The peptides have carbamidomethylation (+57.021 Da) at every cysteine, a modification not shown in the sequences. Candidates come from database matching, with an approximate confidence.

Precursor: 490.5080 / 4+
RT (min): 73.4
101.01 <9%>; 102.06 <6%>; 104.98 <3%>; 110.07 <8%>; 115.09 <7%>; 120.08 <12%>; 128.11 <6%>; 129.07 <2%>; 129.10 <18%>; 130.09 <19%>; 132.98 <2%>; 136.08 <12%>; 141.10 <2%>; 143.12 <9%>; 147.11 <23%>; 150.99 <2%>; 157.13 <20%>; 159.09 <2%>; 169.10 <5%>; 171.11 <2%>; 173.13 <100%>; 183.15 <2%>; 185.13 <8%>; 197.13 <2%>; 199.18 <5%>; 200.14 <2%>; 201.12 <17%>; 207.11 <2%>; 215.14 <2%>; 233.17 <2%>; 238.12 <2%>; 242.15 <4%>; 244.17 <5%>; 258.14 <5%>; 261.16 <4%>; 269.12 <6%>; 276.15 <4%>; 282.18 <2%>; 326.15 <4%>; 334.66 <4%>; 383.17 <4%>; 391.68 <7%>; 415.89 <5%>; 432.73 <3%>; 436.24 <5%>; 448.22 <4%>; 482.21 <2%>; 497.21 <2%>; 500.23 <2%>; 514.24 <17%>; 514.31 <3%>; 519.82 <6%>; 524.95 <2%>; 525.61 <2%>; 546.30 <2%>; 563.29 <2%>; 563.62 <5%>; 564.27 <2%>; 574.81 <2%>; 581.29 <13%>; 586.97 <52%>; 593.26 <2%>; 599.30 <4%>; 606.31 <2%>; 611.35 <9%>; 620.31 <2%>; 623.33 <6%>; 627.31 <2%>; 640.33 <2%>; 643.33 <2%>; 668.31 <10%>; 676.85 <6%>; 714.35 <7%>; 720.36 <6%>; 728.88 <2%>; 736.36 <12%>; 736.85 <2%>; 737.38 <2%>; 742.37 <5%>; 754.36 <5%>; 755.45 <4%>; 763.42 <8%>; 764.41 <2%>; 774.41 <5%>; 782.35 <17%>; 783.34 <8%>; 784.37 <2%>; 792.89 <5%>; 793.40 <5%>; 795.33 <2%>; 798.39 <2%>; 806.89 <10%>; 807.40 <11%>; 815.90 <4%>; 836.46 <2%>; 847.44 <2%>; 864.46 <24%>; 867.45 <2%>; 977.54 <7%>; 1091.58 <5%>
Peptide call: SLADRGNPGNITSRLMEK
Reliability: 99%
Modified residues: none | Error: +1.3 ppm | Matched intensity: 53% | Cleavages seen: 11 of 17 | Species: Homo sapiens | Neutral mass: 1958.003 Da | Residues whose order the peaks leave open: S1-L2, R5-N7, S13-M16
Labelled peaks: y1 +K 147.11 | y2 +E 276.15 | y6 763.42 | y7 +T 864.46 | y7++ 432.73 | y8 +I 977.54 | y9 +N 1091.58 | y9++ 546.30 | y10++ +G 574.81 | y11++ +P 623.33 | y11+++ 415.89 | y14+++ +RGN 524.95 | y15+++ +D 563.29 | y16+++ +A 586.97 | b2 +SL 201.12 | b7 714.35 | y1-H2O 129.10 | y1-NH3 130.09 | y2-H2O 258.14 | y7-NH3 847.44 | b8-H2O 793.40 | a2 173.13 | a3 244.17 | int LA-CO 157.13 | int LA 185.13 | int IT-H2O 197.13 | int IT 215.14 | int GNP 269.12 | int GNPG 326.15 | int NPGN 383.17 | E immonium 102.06

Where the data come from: Species: Homo sapiens. Sample details: method: Q Exactive, LC-MS/MS. The experiment used HCD for fragmentation.